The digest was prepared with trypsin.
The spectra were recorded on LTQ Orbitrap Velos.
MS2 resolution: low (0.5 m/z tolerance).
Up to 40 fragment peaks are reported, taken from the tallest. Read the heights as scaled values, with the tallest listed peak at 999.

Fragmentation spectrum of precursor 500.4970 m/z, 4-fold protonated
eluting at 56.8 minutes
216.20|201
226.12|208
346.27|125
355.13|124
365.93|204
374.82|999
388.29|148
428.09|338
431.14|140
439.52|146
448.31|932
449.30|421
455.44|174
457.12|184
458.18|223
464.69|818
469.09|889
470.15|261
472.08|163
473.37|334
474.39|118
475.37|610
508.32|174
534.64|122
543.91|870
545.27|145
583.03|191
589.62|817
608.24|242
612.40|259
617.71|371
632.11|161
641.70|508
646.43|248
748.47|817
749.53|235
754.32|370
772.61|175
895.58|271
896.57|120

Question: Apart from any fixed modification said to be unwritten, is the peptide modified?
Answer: Yes. Modification(s): carbamidomethylation on C4 and carbamidomethylation on C14.

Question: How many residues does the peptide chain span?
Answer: Residues: 17.

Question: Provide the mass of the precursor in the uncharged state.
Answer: Result 1997.959 Da; calc: (m/z − 1.00728) × 4.

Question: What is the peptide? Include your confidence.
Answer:
- SKVC(+57.02)PKPFAAFGTC(+57.02)SWR, very strong

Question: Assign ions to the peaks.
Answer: 216.20 is b2, 431.14 is b12 3+ or y3-NH3, 448.31 is y3, 458.18 is b4-NH3, 475.37 is b4, 508.32 is b9 2+, 543.91 is b10 2+, 608.24 is y4, 617.71 is b11 2+

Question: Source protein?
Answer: Gallinacin-11 (GAL11, Q6IV20), residues 40 to 56; it is shared, with other genes numbering 1.

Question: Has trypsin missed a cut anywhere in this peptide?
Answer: Yes, 1; the enzyme did not cut after K2.

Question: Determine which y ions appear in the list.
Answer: y3 and y4.

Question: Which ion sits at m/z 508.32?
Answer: m/z 508.32 = b9 2+; the first 9 residues (SKVCPKPFA), charge 2+.